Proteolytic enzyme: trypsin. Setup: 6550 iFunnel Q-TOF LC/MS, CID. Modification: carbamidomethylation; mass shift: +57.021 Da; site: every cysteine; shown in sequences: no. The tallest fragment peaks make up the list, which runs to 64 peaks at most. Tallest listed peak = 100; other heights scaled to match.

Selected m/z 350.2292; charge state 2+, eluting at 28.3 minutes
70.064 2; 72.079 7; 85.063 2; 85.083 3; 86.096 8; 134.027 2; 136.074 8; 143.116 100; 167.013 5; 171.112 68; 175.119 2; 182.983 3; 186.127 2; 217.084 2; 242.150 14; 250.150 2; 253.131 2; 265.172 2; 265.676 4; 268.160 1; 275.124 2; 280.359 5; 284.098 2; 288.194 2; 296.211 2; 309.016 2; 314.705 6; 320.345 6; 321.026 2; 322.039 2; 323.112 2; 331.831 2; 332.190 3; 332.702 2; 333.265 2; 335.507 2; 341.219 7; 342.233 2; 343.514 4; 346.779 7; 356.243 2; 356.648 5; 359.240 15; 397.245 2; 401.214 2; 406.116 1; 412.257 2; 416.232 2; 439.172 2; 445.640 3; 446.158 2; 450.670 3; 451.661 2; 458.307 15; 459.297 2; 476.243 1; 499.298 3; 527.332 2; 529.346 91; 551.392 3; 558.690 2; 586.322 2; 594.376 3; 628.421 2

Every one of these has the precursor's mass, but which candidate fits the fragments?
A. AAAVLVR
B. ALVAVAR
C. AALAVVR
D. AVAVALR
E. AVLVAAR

(D)

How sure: confident
Peaks accounted for:
72.079 → V immonium
86.096 → L/I immonium
143.116 → a2
171.112 → b2
175.119 → y1
242.150 → b3
265.172 → y5++
314.705 → y6++
341.219 → b4
359.240 → y3
412.257 → b5
458.307 → y4
529.346 → y5
628.421 → y6